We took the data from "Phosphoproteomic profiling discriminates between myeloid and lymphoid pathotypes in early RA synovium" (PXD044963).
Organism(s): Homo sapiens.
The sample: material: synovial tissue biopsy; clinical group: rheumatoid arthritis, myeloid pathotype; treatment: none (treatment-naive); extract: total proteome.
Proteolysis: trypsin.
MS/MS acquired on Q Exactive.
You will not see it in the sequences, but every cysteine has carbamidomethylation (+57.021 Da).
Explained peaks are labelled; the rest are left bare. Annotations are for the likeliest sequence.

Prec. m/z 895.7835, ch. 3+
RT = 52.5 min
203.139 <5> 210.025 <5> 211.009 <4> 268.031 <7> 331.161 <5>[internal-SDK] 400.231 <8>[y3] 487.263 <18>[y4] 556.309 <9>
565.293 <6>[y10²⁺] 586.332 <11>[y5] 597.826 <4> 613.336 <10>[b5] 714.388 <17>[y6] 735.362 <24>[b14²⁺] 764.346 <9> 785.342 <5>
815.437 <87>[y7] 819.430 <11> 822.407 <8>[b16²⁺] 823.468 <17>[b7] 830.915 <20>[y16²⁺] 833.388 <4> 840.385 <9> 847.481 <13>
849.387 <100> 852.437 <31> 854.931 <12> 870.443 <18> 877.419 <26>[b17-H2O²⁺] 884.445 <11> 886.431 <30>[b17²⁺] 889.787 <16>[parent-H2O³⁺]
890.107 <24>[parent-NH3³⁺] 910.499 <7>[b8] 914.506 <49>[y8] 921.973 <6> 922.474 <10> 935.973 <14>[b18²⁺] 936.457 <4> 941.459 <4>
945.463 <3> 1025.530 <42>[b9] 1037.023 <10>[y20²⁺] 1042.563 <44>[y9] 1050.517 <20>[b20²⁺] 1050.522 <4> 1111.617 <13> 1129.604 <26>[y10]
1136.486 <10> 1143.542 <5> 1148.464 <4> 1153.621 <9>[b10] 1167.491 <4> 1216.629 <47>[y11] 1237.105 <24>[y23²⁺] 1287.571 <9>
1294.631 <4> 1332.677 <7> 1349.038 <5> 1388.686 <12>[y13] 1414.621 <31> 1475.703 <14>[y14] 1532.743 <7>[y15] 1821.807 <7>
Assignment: VLEDRPLSDKGSGDSSQVTQVSPQR
Est. probability: 99%
Error: -2.9 ppm
Backbone bonds with an ion: 17 of 24
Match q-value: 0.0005
Organism: Homo sapiens
Order not shown by the fragments: V1-L2, E3-R5, P6-L7, G13-D14, P23-R25